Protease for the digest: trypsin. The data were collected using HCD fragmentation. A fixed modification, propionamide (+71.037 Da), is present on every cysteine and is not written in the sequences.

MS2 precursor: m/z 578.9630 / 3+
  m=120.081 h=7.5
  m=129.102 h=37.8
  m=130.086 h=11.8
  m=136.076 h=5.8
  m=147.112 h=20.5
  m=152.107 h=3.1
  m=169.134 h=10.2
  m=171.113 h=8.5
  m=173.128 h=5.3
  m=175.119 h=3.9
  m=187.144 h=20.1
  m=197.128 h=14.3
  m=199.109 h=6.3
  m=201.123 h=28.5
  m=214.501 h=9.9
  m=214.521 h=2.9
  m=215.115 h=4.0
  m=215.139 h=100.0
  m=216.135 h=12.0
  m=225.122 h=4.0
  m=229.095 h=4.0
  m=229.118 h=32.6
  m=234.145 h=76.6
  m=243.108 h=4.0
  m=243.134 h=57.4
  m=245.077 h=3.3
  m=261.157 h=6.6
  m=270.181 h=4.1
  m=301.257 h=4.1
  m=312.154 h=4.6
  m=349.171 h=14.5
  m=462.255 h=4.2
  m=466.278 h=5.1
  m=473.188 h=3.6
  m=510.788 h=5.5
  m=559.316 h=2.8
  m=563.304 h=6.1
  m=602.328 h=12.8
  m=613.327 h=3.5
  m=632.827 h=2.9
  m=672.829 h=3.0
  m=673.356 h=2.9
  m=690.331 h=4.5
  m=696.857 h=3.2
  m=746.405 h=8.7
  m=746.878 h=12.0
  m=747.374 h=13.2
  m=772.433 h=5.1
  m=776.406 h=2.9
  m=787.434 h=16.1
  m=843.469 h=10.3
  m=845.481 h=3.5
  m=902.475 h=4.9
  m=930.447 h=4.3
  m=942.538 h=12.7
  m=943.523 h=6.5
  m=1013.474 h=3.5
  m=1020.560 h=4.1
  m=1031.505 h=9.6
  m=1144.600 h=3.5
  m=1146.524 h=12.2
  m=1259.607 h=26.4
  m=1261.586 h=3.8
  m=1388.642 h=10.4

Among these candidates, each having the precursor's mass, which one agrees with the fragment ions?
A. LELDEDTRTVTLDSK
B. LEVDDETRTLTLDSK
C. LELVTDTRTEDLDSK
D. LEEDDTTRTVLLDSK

Answer A: LELDEDTRTVTLDSK. How many b and y ions match? 11 for A, 7 for B, 7 for C and 7 for D.

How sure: confident, 99%
Assigned peaks: {"a2": 215.139, "y2": 234.145, "b2": 243.134, "y1-H2O": 129.102, "internal-LD": 229.118, "internal-TV": 201.123, "y1": 147.112, "y3": 349.171, "y13 2+ M+1": 747.374, "y2-H2O": 216.135, "y13 2+": 746.878, "y1-NH3": 130.086, "y5": 563.304, "y9 2+": 510.788, "internal-TV-CO": 173.128, "y12 2+": 690.331, "y4": 462.255, "y9": 1020.560, "b2-H2O": 225.122, "internal-LDED": 473.188, "internal-DE": 245.077, "y11 2+": 632.827}